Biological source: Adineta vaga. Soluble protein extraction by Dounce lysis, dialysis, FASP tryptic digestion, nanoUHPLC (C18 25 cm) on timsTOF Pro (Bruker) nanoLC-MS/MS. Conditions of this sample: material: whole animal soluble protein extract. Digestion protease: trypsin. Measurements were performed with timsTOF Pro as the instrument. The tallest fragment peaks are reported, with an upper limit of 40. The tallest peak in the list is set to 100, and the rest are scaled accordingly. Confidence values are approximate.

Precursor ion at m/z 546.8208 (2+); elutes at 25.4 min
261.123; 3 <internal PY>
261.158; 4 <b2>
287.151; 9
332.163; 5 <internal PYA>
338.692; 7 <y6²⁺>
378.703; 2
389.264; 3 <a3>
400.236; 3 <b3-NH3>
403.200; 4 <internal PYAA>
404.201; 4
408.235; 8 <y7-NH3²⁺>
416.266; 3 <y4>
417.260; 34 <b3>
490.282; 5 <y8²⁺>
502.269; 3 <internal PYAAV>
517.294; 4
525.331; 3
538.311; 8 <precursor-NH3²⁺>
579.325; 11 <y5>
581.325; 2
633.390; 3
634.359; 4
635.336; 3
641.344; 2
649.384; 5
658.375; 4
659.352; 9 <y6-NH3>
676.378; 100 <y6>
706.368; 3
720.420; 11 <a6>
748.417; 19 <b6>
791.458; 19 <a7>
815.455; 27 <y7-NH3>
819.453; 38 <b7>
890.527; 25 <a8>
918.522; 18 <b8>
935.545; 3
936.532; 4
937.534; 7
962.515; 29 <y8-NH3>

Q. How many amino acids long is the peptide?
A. A total of 9 residues.

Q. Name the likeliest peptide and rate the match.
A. IFRPYAAVR (0.99)

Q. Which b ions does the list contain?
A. b2, b3, b6, b7 and b8.

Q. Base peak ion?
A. It is y6 at m/z 676.378: the last 6 residues (PYAAVR), charge 1+.